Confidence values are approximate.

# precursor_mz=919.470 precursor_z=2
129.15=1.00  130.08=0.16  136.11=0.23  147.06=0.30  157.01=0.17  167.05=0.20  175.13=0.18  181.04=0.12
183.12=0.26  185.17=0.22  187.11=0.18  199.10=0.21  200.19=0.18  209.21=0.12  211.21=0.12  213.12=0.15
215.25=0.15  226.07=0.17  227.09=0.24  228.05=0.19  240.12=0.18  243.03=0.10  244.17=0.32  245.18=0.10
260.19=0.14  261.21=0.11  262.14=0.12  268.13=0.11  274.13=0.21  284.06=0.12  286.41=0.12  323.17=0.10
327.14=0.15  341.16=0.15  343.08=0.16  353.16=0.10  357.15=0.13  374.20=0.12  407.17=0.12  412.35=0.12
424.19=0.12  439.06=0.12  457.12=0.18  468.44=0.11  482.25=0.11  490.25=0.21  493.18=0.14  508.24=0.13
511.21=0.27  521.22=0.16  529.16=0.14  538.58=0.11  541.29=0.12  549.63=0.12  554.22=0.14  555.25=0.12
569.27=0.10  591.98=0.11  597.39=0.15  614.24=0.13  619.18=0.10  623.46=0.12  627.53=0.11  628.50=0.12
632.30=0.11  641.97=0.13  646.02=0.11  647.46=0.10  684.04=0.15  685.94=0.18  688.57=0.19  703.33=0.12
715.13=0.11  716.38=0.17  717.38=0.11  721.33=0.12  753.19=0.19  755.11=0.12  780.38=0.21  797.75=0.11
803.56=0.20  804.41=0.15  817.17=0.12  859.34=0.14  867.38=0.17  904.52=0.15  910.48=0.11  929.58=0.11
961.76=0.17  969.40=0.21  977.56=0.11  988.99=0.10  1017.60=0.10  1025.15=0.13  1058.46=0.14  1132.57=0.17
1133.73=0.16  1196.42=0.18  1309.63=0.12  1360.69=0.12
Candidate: EGVKDIDITSPEFM[+15.9949]IK
Chance of being right: 99%
Formula: C81H132N18O28S
Backbone bonds with an ion: 9 of 15
Order taken from the database: E1-G2, V3-D5, D7-T9, P11-E12
Ions assigned:
| m/z | ion |
|---|---|
| 129.15 | y1-H2O |
| 147.06 | y1 |
| 187.11 | b2 |
| 260.19 | y2 |
| 268.13 | b3-H2O |
| 407.17 | y3 |
| 511.21 | b5-H2O |
| 529.16 | b5 |
| 554.22 | y4 |
| 614.24 | a6 |
| 780.38 | y6 |
| 867.38 | y7 |
| 910.48 | precursor-H2O 2+ |
| 1058.46 | b10 |
| 1196.42 | y10 |
| 1309.63 | y11 |

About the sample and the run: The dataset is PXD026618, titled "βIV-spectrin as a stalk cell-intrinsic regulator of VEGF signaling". Source species: Mus musculus. Conditions of this sample: material: endothelial cells. MS instrument: Orbitrap Fusion Lumos. Expect fragment mass errors of up to 0.5 m/z.